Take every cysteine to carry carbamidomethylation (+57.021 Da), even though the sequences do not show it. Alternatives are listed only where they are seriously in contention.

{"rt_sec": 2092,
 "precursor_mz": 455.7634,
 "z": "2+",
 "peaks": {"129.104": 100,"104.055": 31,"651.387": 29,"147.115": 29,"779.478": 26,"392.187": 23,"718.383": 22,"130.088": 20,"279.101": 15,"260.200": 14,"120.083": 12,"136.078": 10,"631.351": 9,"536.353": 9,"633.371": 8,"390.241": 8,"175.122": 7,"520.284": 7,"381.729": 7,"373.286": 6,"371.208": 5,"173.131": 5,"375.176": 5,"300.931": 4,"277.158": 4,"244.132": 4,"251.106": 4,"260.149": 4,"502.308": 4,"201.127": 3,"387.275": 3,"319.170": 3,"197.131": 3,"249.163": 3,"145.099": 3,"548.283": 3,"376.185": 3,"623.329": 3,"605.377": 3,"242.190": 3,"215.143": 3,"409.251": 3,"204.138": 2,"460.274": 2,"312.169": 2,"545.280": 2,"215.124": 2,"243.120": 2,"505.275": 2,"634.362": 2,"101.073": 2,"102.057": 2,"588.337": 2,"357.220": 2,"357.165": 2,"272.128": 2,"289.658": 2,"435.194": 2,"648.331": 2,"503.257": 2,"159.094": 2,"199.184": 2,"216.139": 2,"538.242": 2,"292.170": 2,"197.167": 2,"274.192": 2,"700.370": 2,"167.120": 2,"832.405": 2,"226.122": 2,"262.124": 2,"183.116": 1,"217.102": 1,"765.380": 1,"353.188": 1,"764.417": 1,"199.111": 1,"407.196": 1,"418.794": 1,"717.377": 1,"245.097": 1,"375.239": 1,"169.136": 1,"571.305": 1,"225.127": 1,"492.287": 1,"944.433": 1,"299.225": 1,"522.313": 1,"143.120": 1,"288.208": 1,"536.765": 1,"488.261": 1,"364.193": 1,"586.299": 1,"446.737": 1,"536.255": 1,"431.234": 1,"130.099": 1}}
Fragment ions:
129.104 → y1-H2O
104.055 → imm(M)
651.387 → y5
147.115 → y1
779.478 → y6
392.187 → internal DYL
130.088 → y1-NH3
260.200 → y2
136.078 → imm(Y)
536.353 → y4
633.371 → y5-H2O
390.241 → y6++
520.284 → internal KDYL
381.729 → y6-NH3++
373.286 → y3
375.176 → b3
260.149 → b2
242.190 → y2-H2O
243.120 → b2-NH3
505.275 → internal DYLI
634.362 → y5-NH3
357.165 → b3-H2O
538.242 → b4
764.417 → b6
407.196 → internal KDY
Leading candidate: MKDYLIK, 95%
Mods: none
Calculated monoisotopic mass: 909.4994 Da
Matched intensity: 62%
Bonds covered: 6 of 6
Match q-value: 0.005
Source protein: 33 kDa chaperonin (hslO, A0A1D2KFB8)
Neutral mass: 909.512 Da

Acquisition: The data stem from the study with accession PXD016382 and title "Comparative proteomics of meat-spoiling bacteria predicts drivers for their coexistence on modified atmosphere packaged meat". Conditions of this sample: material: bacterial cells; medium: meat simulation medium; time: exponential growth phase. Proteolytic enzyme: trypsin. Spectra were acquired by HCD fragmentation; the instrument was Q Exactive HF-X.